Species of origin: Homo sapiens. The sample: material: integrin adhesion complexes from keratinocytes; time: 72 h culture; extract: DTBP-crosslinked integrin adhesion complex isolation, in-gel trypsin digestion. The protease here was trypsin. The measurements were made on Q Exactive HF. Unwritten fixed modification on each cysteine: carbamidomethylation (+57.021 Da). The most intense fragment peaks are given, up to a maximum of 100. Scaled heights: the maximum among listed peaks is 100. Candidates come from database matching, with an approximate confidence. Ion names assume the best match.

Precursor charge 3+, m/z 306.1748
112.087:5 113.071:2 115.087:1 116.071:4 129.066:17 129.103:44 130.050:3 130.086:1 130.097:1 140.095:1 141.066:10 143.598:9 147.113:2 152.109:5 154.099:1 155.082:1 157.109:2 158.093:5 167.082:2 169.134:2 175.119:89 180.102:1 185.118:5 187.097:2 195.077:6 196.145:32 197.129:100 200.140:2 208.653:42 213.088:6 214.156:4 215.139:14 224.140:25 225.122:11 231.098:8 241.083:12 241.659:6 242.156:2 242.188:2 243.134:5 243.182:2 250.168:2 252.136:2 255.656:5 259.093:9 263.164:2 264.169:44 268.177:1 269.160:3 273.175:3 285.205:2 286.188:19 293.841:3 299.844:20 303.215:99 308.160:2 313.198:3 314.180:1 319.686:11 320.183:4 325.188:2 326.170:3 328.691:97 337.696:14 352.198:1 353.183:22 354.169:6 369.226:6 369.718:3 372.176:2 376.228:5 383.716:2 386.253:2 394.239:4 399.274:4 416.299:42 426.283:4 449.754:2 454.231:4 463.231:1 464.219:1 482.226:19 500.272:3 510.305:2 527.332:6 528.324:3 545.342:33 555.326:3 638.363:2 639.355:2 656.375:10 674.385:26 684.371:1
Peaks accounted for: 112.087 imm. R-NH3, 143.598 y2-NH3^2, 152.109 y2^2, 157.109 y1-H2O, 158.093 y1-NH3, 175.119 y1, 200.140 y3-NH3^2, 208.653 y3^2, 215.139 a2, 225.122 b2-H2O, 231.098 internal EE-CO, 241.083 internal EE-H2O, 242.188 internal LK, 243.134 b2, 259.093 internal EE, 264.169 y4-H2O^2, 273.175 y4^2, 285.205 y2-H2O, 286.188 y2-NH3, 303.215 y2, 328.691 y5-H2O^2, 337.696 y5^2, 354.169 b3-H2O, 372.176 b3, 394.239 y6^2, 399.274 y3-NH3, 416.299 y3, 500.272 internal EELK, 527.332 y4-H2O, 545.342 y4, 656.375 y5-H2O, 674.385 y5
Rank 1: ELEELKR (confidence 0.80); alternatively ELEEIRK (confidence 0.10)
The fragments do not clearly separate these candidates.
Neutral mass: 915.503 Da